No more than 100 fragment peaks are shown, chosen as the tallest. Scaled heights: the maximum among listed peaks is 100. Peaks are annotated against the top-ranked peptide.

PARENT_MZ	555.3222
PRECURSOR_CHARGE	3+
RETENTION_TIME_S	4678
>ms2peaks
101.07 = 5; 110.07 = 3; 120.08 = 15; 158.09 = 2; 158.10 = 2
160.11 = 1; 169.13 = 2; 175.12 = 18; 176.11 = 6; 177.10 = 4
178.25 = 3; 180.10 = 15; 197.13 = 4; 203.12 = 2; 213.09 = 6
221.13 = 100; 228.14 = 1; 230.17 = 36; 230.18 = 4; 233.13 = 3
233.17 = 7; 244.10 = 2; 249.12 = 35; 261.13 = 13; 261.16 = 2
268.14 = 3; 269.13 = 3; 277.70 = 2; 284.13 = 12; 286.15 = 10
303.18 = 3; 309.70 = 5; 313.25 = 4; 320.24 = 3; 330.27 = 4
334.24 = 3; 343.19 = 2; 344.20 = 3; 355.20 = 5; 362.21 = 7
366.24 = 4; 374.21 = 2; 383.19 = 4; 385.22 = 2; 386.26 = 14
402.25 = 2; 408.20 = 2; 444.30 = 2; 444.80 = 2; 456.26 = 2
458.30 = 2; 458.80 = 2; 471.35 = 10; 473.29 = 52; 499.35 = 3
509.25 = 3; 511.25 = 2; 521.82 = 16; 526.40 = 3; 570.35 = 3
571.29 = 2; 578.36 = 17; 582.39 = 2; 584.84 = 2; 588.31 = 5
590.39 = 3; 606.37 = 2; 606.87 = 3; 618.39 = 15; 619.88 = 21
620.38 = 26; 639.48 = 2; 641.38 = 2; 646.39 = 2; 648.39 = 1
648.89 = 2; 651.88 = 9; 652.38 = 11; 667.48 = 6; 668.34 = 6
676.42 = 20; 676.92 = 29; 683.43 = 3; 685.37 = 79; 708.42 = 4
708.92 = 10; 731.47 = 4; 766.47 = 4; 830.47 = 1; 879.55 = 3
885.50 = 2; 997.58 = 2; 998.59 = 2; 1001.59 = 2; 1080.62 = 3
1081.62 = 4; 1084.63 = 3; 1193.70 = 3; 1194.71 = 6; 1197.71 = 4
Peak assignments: 101.07 -> imm. Q | 120.08 -> imm. F | 158.09 -> y1-NH3 | 175.12 -> y1 | 213.09 -> PD internal | 221.13 -> a2 | 228.14 -> VQ internal | 230.17 -> intact tag | 233.13 -> IM(ox)-CO internal | 233.17 -> FI-CO internal | 249.12 -> b2 | 261.13 -> IM(ox) internal | 261.16 -> FI internal | 284.13 -> PDA internal | 286.15 -> y2-NH3 | 303.18 -> y2 | 343.19 -> y6++ | 344.20 -> b3-H2O | 362.21 -> b3 | 374.21 -> IM(ox)L internal | 383.19 -> PDAV internal | 385.22 -> y3-NH3 | 402.25 -> y3 | 408.20 -> FIM(ox) internal | 456.26 -> y4-NH3 | 471.35 -> LK(tmt) internal | 473.29 -> y4 | 509.25 -> b4 | 511.25 -> PDAVQ internal | 521.82 -> y7++ | 570.35 -> K(tmt)PD internal | 571.29 -> y5-NH3 | 578.36 -> y8++ | 588.31 -> y5 | 618.39 -> M(ox)LK(tmt) internal | 619.88 -> y9-CH4SO++ | 620.38 -> y9-CH4SO++ isotope | 641.38 -> K(tmt)PDA internal | 651.88 -> y9++ | 652.38 -> y9++ isotope | 668.34 -> y6-NH3 | 676.42 -> y10-CH4SO++ | 676.92 -> y10-CH4SO++ isotope | 683.43 -> LK(tmt)PD internal | 685.37 -> y6 | 708.42 -> y10++ | 731.47 -> IM(ox)LK(tmt) internal
Plausible peptides:
* TFIM(ox)LK(tmt)PDAVQR [0.99]
Modifications: oxidation on M4 and a TMT 6/10/11-plex tag on K6
Theoretical neutral mass: 1662.9330 Da
Precursor mass error: +7.1 ppm
Bond coverage: 10 of 11
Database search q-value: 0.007
Species: Desulfitobacterium hafniense
Precursor neutral mass: 1662.945 Da
Residues whose order the peaks leave open: T1-F2

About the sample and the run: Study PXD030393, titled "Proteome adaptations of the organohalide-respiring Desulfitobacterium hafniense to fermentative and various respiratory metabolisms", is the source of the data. The sample originates from Desulfitobacterium hafniense DCB-2. Recorded for this sample: strain: DCB-2; material: cells; extract: OFF-Gel peptide fraction; fraction: 10. Protein digestion was performed with trypsin. Data were collected with HCD fragmentation on Orbitrap Fusion Lumos.